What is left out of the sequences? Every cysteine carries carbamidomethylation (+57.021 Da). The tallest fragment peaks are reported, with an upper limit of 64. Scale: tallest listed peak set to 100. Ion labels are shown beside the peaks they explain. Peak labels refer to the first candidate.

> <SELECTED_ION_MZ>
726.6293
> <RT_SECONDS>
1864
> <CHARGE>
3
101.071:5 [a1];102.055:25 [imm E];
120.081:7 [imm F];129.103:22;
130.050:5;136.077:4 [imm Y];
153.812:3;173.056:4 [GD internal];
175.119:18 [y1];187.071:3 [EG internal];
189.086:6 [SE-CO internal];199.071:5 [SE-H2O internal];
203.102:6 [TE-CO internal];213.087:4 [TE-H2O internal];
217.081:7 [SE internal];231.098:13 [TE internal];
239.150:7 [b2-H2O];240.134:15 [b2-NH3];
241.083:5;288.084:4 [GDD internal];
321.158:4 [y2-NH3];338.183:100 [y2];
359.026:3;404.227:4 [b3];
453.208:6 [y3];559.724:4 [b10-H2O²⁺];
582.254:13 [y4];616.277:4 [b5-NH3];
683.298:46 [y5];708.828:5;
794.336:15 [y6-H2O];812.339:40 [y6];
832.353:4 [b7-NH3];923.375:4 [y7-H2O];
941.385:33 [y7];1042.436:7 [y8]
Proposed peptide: QKFNDSEGDDTEETEDYR
Estimated confidence: firm, 99%
Alternative assignments: -
Molecular formula: C88H128N24O41 | Calculated mass: 2176.8669 Da | Backbone bonds with an ion: 9 of 17 | From protein: Bcl-2-associated transcription factor 1 (BCLAF1, Q9NYF8) | Taxon: Homo sapiens | Observed mass: 2176.866 Da

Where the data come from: This one is from Homo sapiens. Sample conditions: material: kidney tissue; method: LC-MS/MS, Q Exactive HF. The digestion used trypsin. The fragments were produced by HCD.